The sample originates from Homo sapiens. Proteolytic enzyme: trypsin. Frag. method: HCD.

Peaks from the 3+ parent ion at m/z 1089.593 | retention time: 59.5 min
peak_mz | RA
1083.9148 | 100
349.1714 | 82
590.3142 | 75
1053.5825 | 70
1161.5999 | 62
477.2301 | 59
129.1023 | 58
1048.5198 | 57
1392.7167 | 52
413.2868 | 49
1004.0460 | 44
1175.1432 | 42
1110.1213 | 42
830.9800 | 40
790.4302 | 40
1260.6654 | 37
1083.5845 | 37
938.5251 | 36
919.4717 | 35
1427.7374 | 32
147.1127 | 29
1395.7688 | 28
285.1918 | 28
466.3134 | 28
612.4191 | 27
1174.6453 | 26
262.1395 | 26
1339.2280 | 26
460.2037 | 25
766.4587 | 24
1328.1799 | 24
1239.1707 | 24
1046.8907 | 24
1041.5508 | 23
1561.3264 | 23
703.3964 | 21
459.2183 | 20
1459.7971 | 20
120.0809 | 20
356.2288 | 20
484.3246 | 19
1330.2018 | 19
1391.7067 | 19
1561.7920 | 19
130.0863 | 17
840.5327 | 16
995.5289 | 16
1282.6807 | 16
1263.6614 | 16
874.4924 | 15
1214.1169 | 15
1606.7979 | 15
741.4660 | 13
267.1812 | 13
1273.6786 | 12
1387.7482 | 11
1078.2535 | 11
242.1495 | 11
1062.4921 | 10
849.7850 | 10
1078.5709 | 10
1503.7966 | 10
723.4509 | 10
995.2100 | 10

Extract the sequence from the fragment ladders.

Precursor record: m/z 1089.593 | charge 3+ | neutral mass 3265.757 Da.

From the C-terminus, the y series, with water plus one proton (19.018) as its origin:
y1 147.1127: +128.0949 = K
y2 262.1395: +115.0268 = D
y3 349.1714: +87.0319 = S
y4 477.2301: +128.0587 = Q
y5 590.3142: +113.0841 = L/I
y6 703.3964: +113.0822 = L/I
y7 790.4302: +87.0338 = S
y8 919.4717: +129.0415 = E
y9 1048.5198: +129.0481 = E
y10 1161.5999: +113.0801 = L/I
y11 1260.6654: +99.0655 = V
y12 1391.7067: +131.0413 = M
y14 1606.7979: +215.0912 = a gap (could be N + T, or Q + S, in either order)
Gap from the last y ion to MH+: 1659.97 = a gap, not read here

b series, N-terminal end first, starting from the mass of a proton (1.007):
b? 285.1918: +284.1845 = a gap (could be K + R, in either order)
b? 413.2868: +128.0950 = K
b? 484.3246: +71.0378 = A
b? 612.4191: +128.0945 = K
b? 741.4660: +129.0469 = E
b? 840.5327: +99.0667 = V

Between the cleavages of b 840.5327 and y 1606.7979, by the precursor mass: 820.44 = a gap, not read here

Combined: <284.1845>KAKEV<820.44><215.0912>MVLEESLLQSDK. These steps give only the mass of each gap. Each L may be isoleucine.

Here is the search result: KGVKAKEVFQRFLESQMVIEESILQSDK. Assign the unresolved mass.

Gap 284.1845 -> KGV (284.185)
Gap 820.44 -> FQRFLE (820.423)
Gap 215.0912 -> SQ (215.091)
Its calculated mass is 3265.738 Da, and the precursor gives 3265.757.

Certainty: 0.99
Matched peaks: y1 at 147.1127, y2 at 262.1395, y3 at 349.1714, y4 at 477.2301, y5 at 590.3142, y6 at 703.3964, y7 at 790.4302, y8 at 919.4717, y9 at 1048.5198, y10 at 1161.5999, y11 at 1260.6654, y12 at 1391.7067, y14 at 1606.7979, y20^2 at 1214.1169, y22^2 at 1328.1799, y24^2 at 1427.7374, y27^3 at 1046.8907, b3 at 285.1918, b4 at 413.2868, b5 at 484.3246, b6 at 612.4191, b7 at 741.4660, b8 at 840.5327, b13^2 at 766.4587, b14^2 at 830.9800, b15^2 at 874.4924, b16^2 at 938.5251, b17^2 at 1004.0460, b18^2 at 1053.5825, b19^2 at 1110.1213, b20^2 at 1174.6453, b21^2 at 1239.1707, b22^2 at 1282.6807, b23^2 at 1339.2280, b24^2 at 1395.7688, b25^2 at 1459.7971, y1-H2O at 129.1023, y1-NH3 at 130.0863, y4-H2O at 459.2183, y4-NH3 at 460.2037, y27-NH3^2 at 1561.3264, b3-H2O at 267.1812, b5-H2O at 466.3134, b7-H2O at 723.4509, b17-NH3^2 at 995.5289, b22-H2O^2 at 1273.6786, precursor-H2O^3 at 1083.5845, precursor-NH3^3 at 1083.9148, LQ internal at 242.1495, GVKA internal at 356.2288, immonium F at 120.0809, b20^2 M+1 at 1175.1432